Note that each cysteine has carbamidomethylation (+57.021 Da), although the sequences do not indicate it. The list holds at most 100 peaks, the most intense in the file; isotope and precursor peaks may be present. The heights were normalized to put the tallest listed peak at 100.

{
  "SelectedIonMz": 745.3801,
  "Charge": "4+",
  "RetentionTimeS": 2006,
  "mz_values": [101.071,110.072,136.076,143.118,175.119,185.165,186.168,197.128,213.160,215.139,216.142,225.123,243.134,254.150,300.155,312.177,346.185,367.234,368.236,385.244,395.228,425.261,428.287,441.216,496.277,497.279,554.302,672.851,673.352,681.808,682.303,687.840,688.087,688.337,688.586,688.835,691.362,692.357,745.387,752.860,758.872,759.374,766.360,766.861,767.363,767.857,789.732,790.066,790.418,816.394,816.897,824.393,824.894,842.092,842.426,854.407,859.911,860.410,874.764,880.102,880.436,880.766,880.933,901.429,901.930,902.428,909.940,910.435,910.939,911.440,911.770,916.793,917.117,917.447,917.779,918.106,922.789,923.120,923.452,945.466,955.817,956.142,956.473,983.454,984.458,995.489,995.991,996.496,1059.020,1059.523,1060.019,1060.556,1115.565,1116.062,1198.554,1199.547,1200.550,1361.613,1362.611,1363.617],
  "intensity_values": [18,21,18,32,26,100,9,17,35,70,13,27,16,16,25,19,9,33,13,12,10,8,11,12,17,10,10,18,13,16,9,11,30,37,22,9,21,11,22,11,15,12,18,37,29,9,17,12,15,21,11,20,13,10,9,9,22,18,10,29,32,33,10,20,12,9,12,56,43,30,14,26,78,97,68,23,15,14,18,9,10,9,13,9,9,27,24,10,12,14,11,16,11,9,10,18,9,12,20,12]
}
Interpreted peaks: y1 +R 175.119 | y3 +HE 441.216 | y4 +L 554.302 | y5 +H 691.362 | y5(2+) 346.185 | y9 1060.556 | y11(2+) +HF 672.851 | y13(2+) +GD 758.872 | y14(2+) +M 824.393 | y18(2+) 1059.020 | y19(2+) +I 1115.565 | y20(3+) +H 789.732 | y23(3+) +N[Deamidated]GV 880.102 | y24(3+) +Q 922.789 | y25(3+) +V 955.817 | b2 +LV 213.160 | a2 185.165 | Imm-Q 101.071 | Imm-H 110.072 | a2 isotope 186.168 | y11(2+) isotope 673.352 | y13(2+) isotope 759.374 | y20(3+) isotope 790.066 | y14(2+) isotope 824.894 | y23(3+) isotope 880.436 | y23(3+) 2nd isotope 880.766 | y24(3+) isotope 923.120 | y24(3+) 2nd isotope 923.452 | y18(2+) isotope 1059.523 | y18(2+) 2nd isotope 1060.019 | y19(2+) isotope 1116.062
Candidates:
1. LVQN[Deamidated]GVHIEVQIMGDHFGNVVHLHER: 90%
Modifications: deamidation on N4
Precursor error: -2.3 ppm
Backbone bonds with an ion: 14 of 25
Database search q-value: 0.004
Protein: pyruvate carboxylase (BN1205_032410, V4YQK1)
Measured neutral mass: 2977.491 Da

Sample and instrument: The analysed material came from Toxoplasma gondii RH. Sample conditions: strain: RH Δku80 TATi; material: tachyzoites; treatment: biotin; dose: 150 µM; time: 24 h; medium: ED1 medium in human foreskin fibroblasts; extract: streptavidin pulldown. The peptides result from digestion with trypsin. The instrument used was Q Exactive.